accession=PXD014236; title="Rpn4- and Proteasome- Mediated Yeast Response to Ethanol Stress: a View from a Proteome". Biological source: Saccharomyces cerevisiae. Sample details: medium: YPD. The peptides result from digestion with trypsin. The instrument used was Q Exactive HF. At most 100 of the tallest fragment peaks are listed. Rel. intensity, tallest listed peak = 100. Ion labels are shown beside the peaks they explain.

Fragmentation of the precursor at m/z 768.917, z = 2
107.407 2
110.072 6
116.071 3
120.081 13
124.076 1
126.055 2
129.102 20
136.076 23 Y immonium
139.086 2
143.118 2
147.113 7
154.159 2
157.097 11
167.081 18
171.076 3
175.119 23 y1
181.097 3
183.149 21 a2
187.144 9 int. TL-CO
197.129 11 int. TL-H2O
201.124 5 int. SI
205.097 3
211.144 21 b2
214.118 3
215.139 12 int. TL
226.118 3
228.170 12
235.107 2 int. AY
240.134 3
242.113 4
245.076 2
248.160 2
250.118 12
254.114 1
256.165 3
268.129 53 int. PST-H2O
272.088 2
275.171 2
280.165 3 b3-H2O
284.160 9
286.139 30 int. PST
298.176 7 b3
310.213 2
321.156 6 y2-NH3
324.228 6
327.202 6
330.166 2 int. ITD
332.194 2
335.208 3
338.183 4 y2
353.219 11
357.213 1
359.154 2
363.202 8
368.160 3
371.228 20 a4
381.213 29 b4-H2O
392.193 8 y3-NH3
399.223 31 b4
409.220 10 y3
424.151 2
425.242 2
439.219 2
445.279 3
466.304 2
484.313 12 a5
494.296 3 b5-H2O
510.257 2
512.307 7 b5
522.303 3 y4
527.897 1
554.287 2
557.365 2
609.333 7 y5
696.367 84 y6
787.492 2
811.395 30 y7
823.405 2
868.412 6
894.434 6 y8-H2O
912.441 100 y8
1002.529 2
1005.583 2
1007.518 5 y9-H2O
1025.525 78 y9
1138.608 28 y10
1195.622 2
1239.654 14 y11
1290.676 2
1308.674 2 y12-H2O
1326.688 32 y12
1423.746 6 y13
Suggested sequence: IPSTLITDSSIAYR (near certain, 99%)
Modifications: none
Molecular formula: C68H113N17O23
Theoretical neutral mass: 1535.8195 Da
Bond coverage: 13 of 13
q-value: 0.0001
Protein: Methylthioribose-1-phosphate isomerase (MRI1, Q06489)
Location: 251-264
Neutral mass: 1535.819 Da
Order not shown by the fragments: none